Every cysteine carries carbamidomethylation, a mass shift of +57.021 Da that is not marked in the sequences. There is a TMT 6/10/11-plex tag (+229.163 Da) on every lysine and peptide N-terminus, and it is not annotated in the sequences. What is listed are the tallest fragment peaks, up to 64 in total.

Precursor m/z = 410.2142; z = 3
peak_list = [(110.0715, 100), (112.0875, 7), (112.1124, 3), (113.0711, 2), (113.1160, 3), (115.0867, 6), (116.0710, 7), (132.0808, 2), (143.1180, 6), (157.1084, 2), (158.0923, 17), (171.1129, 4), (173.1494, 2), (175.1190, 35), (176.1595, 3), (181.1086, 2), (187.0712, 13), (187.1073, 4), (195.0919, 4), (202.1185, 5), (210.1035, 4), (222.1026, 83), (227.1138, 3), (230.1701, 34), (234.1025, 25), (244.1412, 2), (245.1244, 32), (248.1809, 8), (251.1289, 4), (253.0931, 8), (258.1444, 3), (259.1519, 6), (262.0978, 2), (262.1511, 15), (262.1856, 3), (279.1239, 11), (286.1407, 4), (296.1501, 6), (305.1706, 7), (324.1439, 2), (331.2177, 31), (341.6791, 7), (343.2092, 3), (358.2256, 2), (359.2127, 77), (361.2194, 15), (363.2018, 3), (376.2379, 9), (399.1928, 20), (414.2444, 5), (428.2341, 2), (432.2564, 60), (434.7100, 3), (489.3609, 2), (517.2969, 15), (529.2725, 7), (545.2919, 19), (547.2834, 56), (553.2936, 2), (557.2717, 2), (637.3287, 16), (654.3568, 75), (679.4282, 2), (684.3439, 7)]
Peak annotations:
175.1190: y1
262.1511: y2
361.2194: y3
432.2564: y4
547.2834: y5
684.3439: y6
359.2127: b1
545.2919: b2
341.6791: b3²⁺
399.1928: b4²⁺
434.7100: b5²⁺
157.1084: y1-H2O
158.0923: y1-NH3
244.1412: y2-H2O
245.1244: y2-NH3
343.2092: y3-H2O
414.2444: y4-H2O
529.2725: y5-H2O
331.2177: a1
517.2969: a2
654.3568: a3
143.1180: int AV-CO
171.1129: int AV
187.0712: int DA
187.1073: int VS
253.0931: int HD
258.1444: int AVS
286.1407: int DAV
296.1501: int WH-CO
324.1439: int WH
110.0715: immonium H
112.0875: immonium R-NH3
230.1701: tag ion
What it could be:
1. EWHDAVSR | 99%
Mods: only the fixed ones
Molecular formula: C51[13C]4H82N15[15N]O16
Monoisotopic mass: 1227.6199 Da
Mass error: +0.7 ppm
Intensity explained: 75%
From protein: Aldehyde dehydrogenase, mitochondrial (ALDH2, P05091)
Taxon: Homo sapiens
Observed mass: 1227.621 Da

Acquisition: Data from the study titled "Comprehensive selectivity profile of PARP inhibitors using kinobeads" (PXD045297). This sample is of Homo sapiens origin. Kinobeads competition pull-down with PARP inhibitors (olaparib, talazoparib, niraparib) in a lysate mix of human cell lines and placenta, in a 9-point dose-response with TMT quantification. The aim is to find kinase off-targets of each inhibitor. Experimental condition: material: lysate mix of HEK293, K-562, HepG2 cells and placenta; method: kinobeads pull-down, TMT labelled. Proteolysis: trypsin.